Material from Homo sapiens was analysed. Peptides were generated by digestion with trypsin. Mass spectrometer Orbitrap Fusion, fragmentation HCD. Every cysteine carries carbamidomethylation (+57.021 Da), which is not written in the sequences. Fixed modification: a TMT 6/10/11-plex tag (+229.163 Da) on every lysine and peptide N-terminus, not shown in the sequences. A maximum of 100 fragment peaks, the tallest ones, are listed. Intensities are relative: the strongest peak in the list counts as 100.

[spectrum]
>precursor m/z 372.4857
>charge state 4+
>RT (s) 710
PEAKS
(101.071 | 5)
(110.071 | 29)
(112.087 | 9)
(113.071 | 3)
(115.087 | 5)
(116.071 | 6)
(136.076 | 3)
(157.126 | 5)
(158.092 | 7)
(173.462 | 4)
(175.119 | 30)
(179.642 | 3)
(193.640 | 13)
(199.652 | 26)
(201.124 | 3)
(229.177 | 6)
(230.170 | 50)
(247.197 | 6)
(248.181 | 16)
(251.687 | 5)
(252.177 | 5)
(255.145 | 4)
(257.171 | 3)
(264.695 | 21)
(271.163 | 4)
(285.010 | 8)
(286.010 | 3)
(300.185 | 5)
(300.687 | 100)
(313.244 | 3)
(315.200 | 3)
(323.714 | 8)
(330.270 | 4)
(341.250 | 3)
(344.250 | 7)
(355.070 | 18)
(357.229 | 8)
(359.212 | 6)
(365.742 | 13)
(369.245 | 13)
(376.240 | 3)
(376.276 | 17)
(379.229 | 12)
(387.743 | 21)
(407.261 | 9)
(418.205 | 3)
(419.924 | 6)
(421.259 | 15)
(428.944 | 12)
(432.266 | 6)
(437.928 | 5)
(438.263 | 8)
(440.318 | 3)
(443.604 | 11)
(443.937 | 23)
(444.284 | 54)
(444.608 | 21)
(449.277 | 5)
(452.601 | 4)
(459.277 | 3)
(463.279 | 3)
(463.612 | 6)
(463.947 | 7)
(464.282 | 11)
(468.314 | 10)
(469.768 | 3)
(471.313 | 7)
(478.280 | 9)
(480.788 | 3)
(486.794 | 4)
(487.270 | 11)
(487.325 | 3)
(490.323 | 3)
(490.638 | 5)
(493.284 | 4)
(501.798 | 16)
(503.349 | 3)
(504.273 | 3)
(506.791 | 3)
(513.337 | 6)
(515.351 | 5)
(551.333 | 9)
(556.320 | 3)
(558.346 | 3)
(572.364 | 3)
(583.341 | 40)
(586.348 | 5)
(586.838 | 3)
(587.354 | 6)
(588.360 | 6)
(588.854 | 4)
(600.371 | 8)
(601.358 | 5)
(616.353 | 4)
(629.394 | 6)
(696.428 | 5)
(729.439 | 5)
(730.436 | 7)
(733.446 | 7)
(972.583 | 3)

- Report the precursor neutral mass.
  1485.914 Da, which is the difference m/z − 1.00728 multiplied by 4.

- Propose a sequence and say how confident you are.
  RVDIQNKR
Conf.: 0.99
Other contenders: -

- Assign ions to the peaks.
  imm. Q = 101.071; imm. R-NH3 = 112.087; y1-NH3 = 158.092; y1 = 175.119; b1++ = 193.640; tag ion = 230.170; b3++ = 300.687; y3-NH3++ = 315.200; y3++ = 323.714; b4++ = 357.229; y4-NH3++ = 379.229; y4++ = 387.743; b5++ = 421.259; y5++ = 444.284; b2-NH3 = 468.314; b6-NH3++ = 469.768; b6++ = 478.280; y6-NH3++ = 493.284; y6++ = 501.798; y2-NH3 = 515.351; y7++ = 551.333; b3-NH3 = 583.341; b3 = 600.371; y3-NH3 = 629.394; b4-NH3 = 696.428